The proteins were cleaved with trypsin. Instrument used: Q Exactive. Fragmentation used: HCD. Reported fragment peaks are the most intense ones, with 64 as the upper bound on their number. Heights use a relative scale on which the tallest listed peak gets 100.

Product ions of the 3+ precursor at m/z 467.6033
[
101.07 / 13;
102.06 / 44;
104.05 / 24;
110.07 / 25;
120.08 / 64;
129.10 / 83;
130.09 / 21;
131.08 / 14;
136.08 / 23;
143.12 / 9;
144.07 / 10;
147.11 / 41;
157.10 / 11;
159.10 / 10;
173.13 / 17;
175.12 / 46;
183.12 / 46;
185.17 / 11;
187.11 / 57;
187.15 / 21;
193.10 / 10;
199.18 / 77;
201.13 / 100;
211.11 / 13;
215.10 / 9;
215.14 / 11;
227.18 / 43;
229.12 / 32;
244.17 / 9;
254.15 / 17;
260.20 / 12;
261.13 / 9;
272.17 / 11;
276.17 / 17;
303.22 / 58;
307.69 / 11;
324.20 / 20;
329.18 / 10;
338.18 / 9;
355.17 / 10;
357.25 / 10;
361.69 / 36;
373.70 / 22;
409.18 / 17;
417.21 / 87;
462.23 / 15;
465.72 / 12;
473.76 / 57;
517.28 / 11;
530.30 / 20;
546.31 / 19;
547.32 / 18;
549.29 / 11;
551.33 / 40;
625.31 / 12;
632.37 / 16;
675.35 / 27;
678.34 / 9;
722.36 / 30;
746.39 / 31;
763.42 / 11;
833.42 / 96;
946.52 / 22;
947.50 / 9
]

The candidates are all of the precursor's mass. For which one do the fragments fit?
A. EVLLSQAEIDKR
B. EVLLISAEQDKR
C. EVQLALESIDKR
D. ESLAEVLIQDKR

B

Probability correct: 0.99
Identified fragments:
201.13 → a2
833.42 → y7
417.21 → y7(2+)
199.18 → internal LL-CO
303.22 → y2
473.76 → y8(2+)
175.12 → y1
102.06 → a1
227.18 → internal LL
229.12 → b2
746.39 → y6
675.35 → y5
373.70 → y6(2+)
324.20 → b3-H2O
530.30 → y9(2+)
546.31 → y4
211.11 → b2-H2O
101.07 → imm Q
329.18 → y5-H2O(2+)
338.18 → y5(2+)